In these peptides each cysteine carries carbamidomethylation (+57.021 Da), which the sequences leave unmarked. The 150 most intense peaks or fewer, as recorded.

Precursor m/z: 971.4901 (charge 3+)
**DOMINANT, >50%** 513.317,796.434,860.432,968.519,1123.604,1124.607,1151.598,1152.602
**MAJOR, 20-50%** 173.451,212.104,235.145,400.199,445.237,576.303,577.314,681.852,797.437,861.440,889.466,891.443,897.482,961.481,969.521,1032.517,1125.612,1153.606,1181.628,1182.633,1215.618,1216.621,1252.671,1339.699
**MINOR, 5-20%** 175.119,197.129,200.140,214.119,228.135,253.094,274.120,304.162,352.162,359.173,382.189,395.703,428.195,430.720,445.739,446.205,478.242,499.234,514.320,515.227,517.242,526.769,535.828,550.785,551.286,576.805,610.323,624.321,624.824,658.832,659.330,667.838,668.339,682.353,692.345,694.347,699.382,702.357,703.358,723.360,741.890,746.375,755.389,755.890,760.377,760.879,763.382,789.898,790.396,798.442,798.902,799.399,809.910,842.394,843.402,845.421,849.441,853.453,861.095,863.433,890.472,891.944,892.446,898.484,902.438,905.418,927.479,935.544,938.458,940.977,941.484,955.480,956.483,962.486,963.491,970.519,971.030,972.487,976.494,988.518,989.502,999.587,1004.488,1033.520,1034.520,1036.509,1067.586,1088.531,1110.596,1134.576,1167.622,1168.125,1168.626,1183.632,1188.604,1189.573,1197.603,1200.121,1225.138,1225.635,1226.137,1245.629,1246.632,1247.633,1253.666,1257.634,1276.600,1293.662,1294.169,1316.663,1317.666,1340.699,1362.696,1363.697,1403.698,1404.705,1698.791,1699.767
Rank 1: YVHDNGRLPVPNFSAGGVATPADAALM[+15.9949]R
Confidence: 99%
Other candidates: none close
Elemental formula: C127H198N38O39S; Monoisotopic mass: 2911.4399 Da; Error: +2.9 ppm; Matched intensity: 70%; Backbone bonds with an ion: 19 of 27; Species: Fusobacterium nucleatum; Neutral mass: 2911.448 Da; Order not shown by the fragments: Y1-H3, N5-R7, P11-N12, A24-M27
Labelled peaks: 175.119 [y1], 577.314 [y5], 692.345 [y6], 763.382 [y7], 860.432 [y8], 430.720 [y8^2], 961.481 [y9], 1032.517 [y10], 1188.604 [y12], 1245.629 [y13], 1316.663 [y14], 658.832 [y14^2], 1403.698 [y15], 702.357 [y15^2], 400.199 [b3], 515.227 [b4], 842.394 [b7], 955.480 [b8], 478.242 [b8^2], 526.769 [b9^2], 1151.598 [b10], 576.303 [b10^2], 1362.696 [b12], 681.852 [b12^2], 755.389 [b13^2], 798.902 [b14^2], 891.443 [b17^2], 940.977 [b18^2], 976.494 [b19^2], 513.317 [y5-CH4SO], 699.382 [y7-CH4SO], 796.434 [y8-CH4SO], 897.482 [y9-CH4SO], 968.519 [y10-CH4SO], 1067.586 [y11-CH4SO], 1124.607 [y12-CH4SO], 1181.628 [y13-CH4SO], 1252.671 [y14-CH4SO], 1339.699 [y15-CH4SO], 938.458 [b8-NH3], 1134.576 [b10-NH3], 746.375 [b13-H2O^2], 789.898 [b14-H2O^2], 790.396 [b14-NH3^2], 235.145 [a2], 927.479 [a8], 1123.604 [a10], 214.119 [internal GGV], 228.135 [internal GVA], 352.162 [internal VHD], 359.173 [internal PNF], 446.205 [internal PNFS], 517.242 [internal PNFSA], 514.320 [y5-CH4SO 13C], 576.805 [b10^2 13C], 659.330 [y14^2 13C], 682.353 [b12^2 13C], 755.890 [b13^2 13C], 797.437 [y8-CH4SO 13C], 798.442 [y8-CH4SO 13C2], 799.399 [b14^2 13C], 843.402 [b7 13C], 861.440 [y8 13C], 891.944 [b17^2 13C], 892.446 [b17^2 13C2], 898.484 [y9-CH4SO 13C], 941.484 [b18^2 13C], 956.483 [b8 13C], 962.486 [y9 13C], 963.491 [y9 13C2], 969.521 [y10-CH4SO 13C], 970.519 [y10-CH4SO 13C2], 1033.520 [y10 13C], 1034.520 [y10 13C2], 1125.612 [y12-CH4SO 13C], 1152.602 [b10 13C], 1153.606 [b10 13C2], 1182.633 [y13-CH4SO 13C], 1183.632 [y13-CH4SO 13C2], 1246.632 [y13 13C], 1247.633 [y13 13C2], 1253.666 [y14-CH4SO 13C], 1317.666 [y14 13C], 1340.699 [y15-CH4SO 13C], 1363.697 [b12 13C], 1404.705 [y15 13C]

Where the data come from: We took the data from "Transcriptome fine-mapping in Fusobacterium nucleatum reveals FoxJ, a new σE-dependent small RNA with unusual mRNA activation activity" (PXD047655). Organism: Fusobacterium nucleatum subsp. nucleatum ATCC 23726. Experimental condition: strain: ATCC 23726; material: cells; genome: NZ_CP028109.1. The proteins were cleaved with trypsin. Mass spectrometer Orbitrap Fusion, fragmentation HCD.